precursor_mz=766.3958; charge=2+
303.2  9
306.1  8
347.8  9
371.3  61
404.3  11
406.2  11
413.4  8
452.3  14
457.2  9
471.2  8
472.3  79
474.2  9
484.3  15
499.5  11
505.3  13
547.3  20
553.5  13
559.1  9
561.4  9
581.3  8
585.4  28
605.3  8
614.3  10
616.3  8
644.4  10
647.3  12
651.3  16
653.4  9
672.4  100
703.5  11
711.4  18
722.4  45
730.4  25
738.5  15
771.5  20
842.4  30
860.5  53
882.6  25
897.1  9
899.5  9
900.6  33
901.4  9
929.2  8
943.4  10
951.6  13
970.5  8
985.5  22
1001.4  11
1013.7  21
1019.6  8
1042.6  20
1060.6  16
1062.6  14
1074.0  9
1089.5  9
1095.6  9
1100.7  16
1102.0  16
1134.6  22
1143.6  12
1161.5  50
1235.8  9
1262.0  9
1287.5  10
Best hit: DVGC(cam)SIEVSLTPVR
Probability correct: 0.99
Bond coverage: 8 of 13
Measured neutral mass: 1530.777 Da
Peak annotations: [(371.3, "y3"), (472.3, "y4"), (585.4, "y5"), (672.4, "y6"), (771.5, "y7"), (900.6, "y8"), (1013.7, "y9"), (1100.7, "y10"), (860.5, "b8"), (1060.6, "b10"), (1161.5, "b11"), (882.6, "y8-H2O"), (614.3, "b6-H2O"), (842.4, "b8-H2O"), (1042.6, "b10-H2O"), (1143.6, "b11-H2O"), (404.3, "a4")]

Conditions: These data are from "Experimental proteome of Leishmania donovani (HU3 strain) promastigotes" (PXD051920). Origin (species): Leishmania donovani. Proteins were subjected to digestion with trypsin. Recorded on LTQ Orbitrap Velos. Fragment masses are of low resolution, good to about 0.5 m/z.